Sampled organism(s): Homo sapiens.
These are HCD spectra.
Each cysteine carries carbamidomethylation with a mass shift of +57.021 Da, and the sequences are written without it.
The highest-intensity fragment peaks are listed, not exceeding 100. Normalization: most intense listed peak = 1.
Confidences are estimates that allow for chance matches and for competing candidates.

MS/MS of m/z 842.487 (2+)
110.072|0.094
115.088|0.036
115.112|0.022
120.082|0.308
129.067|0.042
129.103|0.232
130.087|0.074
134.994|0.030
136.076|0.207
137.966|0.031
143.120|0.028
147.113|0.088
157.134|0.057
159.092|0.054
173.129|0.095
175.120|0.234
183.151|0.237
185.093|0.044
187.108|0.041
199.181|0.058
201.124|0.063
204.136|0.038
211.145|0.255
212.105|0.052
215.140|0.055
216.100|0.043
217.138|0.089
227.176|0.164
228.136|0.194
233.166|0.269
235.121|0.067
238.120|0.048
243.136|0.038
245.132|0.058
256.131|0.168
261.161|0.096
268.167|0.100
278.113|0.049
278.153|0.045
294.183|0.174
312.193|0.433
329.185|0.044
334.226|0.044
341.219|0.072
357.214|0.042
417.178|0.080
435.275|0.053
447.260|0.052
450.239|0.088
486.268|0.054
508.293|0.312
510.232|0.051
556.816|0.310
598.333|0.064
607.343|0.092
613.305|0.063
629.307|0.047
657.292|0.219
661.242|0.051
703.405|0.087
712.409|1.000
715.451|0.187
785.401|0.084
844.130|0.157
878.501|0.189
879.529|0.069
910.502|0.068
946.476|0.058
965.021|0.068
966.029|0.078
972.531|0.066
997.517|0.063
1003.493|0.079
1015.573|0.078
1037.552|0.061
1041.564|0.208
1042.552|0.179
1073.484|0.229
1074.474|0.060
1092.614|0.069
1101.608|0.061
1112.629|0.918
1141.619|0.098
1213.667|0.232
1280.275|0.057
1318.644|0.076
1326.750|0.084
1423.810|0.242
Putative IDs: {"FLPITPHYVTQVIR": "99%"}
Mods: none; Monoisotopic mass: 1682.9508 Da; Backbone bonds with an ion: 8 of 13; Protein's organism: Homo sapiens
Peak annotations: 175.120 [y1]; 715.451 [y6]; 878.501 [y7]; 1015.573 [y8]; 508.293 [y8++]; 1112.629 [y9]; 556.816 [y9++]; 1213.667 [y10]; 607.343 [y10++]; 1326.750 [y11]; 1423.810 [y12]; 712.409 [y12++]; 261.161 [b2]; 598.333 [y10-H2O++]; 703.405 [y12-H2O++]; 233.166 [a2]; 173.129 [int VT-CO]; 183.151 [int LP-CO]; 201.124 [int VT]; 211.145 [int LP]; 215.140 [int IT]; 228.136 [int QV]; 235.121 [int PH]; 294.183 [int PIT-H2O]; 312.193 [int PIT]; 329.185 [int VTQ]; 341.219 [int QVI]; 110.072 [imm. H]; 120.082 [imm. F]; 136.076 [imm. Y]